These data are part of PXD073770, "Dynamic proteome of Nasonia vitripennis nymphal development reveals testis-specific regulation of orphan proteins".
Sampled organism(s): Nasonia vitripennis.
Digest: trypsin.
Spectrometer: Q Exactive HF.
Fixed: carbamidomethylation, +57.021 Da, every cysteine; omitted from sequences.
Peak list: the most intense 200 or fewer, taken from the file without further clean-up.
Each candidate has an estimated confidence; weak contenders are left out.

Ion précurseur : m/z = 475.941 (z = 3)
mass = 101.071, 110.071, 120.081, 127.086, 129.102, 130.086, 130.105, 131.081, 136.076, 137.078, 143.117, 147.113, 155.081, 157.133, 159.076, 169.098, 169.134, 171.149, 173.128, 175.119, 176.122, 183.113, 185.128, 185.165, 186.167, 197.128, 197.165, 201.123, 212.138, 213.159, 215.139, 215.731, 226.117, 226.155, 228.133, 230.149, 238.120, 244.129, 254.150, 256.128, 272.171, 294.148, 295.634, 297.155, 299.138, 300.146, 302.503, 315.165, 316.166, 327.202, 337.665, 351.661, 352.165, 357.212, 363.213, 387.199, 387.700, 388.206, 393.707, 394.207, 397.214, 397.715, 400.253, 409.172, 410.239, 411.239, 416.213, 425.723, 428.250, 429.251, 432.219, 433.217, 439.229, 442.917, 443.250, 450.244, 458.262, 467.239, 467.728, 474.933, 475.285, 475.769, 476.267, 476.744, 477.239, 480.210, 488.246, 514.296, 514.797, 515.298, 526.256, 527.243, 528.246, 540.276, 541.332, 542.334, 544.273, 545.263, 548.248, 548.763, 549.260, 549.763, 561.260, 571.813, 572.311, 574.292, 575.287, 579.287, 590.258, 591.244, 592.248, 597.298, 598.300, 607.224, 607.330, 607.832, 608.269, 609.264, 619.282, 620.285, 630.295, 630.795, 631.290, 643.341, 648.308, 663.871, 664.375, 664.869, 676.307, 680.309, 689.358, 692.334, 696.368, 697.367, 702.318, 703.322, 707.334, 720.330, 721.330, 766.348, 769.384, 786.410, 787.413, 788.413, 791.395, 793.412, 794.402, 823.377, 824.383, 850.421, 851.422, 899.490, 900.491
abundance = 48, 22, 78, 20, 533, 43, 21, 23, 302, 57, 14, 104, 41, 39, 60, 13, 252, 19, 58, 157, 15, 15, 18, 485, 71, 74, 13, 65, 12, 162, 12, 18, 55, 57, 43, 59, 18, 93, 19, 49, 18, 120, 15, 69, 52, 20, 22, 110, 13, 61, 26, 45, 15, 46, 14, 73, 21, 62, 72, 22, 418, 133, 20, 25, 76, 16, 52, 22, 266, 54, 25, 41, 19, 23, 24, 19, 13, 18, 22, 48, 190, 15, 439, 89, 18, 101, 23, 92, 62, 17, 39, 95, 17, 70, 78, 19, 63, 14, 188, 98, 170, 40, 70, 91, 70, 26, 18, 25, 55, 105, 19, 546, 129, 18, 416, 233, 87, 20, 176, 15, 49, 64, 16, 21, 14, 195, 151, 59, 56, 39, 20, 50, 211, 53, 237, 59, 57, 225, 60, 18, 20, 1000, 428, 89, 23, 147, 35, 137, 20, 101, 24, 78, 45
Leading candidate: VLADKIPKEQER
Chance of being right: 99%
Theoretical neutral mass: 1424.7987 Da
Backbone bonds with an ion: 10 of 11
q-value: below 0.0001
Observed mass: 1424.801 Da
Peak identities: 101.071 = imm Q, 175.119 = y1, 176.122 = y1 iso1, 185.165 = a2, 186.167 = a2 iso1, 213.159 = b2, 315.165 = int. ADK, 316.166 = int. ADK iso1, 357.212 = int. DKI, 393.707 = y6 2+, 394.207 = y6 2+ iso1, 428.250 = int. LADK, 429.251 = int. LADK iso1, 432.219 = y3, 442.917 = y11 3+, 443.250 = y11 3+ iso1, 450.244 = y7 2+, 514.296 = y8 2+, 514.797 = y8 2+ iso1, 515.298 = y8 2+ iso2, 561.260 = y4, 571.813 = y9 2+, 572.311 = y9 2+ iso1, 607.330 = y10 2+, 607.832 = y10 2+ iso1, 663.871 = y11 2+, 664.375 = y11 2+ iso1, 689.358 = y5, 769.384 = y6-NH3, 786.410 = y6, 787.413 = y6 iso1, 788.413 = y6 iso2, 899.490 = y7, 900.491 = y7 iso1
Looks chimeric with: RFEDATVQADM(+15.99)K, 3+, precursor 476.22. Ions: 147.113 = y1, 294.148 = y2, 409.172 = y3, 433.217 = b3, 480.210 = y4, 548.248 = b4, 608.269 = y5, 619.282 = b5, 707.334 = y6, 720.330 = b6